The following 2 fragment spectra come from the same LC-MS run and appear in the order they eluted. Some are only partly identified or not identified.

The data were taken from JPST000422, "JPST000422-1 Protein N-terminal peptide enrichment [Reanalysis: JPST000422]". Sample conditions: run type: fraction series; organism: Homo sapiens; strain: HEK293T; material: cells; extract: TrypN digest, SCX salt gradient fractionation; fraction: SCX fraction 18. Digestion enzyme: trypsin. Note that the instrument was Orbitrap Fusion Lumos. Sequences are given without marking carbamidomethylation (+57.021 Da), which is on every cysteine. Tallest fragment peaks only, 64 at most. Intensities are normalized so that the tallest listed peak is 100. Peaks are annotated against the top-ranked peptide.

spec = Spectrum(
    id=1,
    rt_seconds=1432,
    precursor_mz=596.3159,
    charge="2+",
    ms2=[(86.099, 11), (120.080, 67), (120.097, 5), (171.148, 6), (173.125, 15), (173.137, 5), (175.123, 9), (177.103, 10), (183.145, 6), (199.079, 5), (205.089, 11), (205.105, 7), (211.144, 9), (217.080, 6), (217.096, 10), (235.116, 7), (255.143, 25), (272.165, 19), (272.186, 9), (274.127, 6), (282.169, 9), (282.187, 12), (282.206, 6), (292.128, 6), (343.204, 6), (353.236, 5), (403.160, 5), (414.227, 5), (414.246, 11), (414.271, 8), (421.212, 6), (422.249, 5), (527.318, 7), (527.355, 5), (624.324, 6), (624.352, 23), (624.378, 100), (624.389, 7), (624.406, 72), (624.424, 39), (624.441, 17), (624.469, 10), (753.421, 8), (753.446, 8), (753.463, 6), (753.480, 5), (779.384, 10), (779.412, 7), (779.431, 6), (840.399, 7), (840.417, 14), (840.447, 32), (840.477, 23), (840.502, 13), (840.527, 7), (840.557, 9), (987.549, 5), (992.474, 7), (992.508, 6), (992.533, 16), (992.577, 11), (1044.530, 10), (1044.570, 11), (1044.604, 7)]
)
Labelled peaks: no ion series assigned
Interpretation: not identified
Neutral mass: 1190.617 Da

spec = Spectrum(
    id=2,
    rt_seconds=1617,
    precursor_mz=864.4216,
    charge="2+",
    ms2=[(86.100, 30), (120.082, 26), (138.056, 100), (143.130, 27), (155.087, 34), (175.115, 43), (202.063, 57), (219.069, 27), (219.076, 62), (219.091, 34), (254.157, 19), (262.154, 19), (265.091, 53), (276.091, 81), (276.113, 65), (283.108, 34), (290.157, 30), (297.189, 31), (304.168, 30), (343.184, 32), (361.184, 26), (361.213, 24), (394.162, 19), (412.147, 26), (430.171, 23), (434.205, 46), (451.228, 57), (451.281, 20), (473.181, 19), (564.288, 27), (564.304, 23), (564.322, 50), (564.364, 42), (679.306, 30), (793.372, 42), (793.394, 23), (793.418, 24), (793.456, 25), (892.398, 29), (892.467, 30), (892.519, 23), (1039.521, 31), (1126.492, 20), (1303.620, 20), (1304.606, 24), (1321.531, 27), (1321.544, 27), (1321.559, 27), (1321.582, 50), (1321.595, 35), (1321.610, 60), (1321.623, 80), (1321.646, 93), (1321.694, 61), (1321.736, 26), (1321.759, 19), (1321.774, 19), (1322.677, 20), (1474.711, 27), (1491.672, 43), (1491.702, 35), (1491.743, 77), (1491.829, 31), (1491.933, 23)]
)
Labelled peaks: no ion series assigned
Interpretation: no reliable match
Neutral mass: 1726.829 Da